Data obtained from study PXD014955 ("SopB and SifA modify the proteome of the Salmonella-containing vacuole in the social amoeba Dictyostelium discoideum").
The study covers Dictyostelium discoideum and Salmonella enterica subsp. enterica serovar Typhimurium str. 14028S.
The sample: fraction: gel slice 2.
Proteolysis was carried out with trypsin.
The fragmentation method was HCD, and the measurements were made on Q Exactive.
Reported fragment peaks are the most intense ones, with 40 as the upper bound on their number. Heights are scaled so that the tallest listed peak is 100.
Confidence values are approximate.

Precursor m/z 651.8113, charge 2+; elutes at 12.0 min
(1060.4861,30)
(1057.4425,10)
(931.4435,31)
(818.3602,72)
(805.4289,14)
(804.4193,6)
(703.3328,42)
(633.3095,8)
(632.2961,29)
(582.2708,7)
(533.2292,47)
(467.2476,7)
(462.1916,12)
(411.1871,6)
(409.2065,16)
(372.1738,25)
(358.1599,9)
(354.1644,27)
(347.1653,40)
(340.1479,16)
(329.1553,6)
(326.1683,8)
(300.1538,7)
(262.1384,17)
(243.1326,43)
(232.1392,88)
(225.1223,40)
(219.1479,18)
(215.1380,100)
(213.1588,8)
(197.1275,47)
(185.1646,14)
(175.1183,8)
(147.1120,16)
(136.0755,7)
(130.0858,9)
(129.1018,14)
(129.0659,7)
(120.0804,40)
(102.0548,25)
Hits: {"EIEIDAVADN[Deamidated]GR": 0.99}
Formula: C53H87N15O23
Calculated monoisotopic mass: 1301.6099 Da
Matched intensity: 73%
Bonds covered: 10 of 11
Annotation: {"102.0548": "a1", "175.1183": "y1", "215.1380": "a2", "225.1223": "b2-18", "232.1392": "y2", "243.1326": "b2", "300.1538": "int(IDA)", "329.1553": "y3-18", "340.1479": "int(EID-18)", "347.1653": "y3", "354.1644": "b3-18", "358.1599": "int(EID)", "372.1738": "b3", "462.1916": "y4", "467.2476": "b4-18", "533.2292": "y5", "582.2708": "b5-18", "632.2961": "y6", "703.3328": "y7", "818.3602": "y8", "931.4435": "y9", "1060.4861": "y10"}